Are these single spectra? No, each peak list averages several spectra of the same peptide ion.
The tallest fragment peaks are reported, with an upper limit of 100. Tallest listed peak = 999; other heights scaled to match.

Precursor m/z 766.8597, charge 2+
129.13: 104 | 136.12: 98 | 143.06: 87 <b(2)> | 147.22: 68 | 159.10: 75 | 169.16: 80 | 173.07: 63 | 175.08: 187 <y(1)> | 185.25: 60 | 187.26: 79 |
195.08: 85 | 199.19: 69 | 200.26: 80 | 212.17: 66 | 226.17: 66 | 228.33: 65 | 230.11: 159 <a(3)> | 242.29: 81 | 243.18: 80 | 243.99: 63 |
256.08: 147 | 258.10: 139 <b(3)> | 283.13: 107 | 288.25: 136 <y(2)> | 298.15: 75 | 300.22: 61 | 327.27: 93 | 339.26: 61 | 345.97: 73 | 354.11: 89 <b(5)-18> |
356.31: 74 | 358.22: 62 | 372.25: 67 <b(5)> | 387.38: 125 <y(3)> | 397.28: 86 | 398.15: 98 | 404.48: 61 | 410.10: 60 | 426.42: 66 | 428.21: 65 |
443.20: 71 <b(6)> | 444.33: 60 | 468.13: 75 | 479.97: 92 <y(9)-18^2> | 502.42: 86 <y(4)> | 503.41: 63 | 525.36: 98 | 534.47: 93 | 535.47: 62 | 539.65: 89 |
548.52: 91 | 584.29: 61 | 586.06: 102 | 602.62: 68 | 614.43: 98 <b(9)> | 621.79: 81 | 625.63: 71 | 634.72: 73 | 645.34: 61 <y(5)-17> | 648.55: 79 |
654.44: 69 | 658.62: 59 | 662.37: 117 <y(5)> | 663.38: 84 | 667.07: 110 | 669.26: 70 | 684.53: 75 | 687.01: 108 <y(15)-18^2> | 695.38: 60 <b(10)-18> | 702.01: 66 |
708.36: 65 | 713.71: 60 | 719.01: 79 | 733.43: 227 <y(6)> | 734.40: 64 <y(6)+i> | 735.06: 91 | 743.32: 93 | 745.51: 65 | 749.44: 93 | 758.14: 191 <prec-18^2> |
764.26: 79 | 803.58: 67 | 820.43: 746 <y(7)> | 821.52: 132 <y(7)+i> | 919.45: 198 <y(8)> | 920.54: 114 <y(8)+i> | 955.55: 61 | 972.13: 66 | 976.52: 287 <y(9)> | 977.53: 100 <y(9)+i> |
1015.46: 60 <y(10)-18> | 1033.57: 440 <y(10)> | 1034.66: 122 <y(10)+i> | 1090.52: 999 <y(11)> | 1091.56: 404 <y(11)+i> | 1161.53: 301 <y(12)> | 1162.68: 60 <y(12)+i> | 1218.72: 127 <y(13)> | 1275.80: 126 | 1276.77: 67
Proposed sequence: AADGGAGGGVSAC[Carbamidomethyl]DVLR, probability 99%
Calculated mass: 1531.7049 Da
Matched intensity: 55%
Bonds covered: 15 of 16

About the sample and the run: The sample was sourced from Zea mays. Peptides were fragmented with HCD. Fragment masses are of low resolution, good to about 0.5 m/z.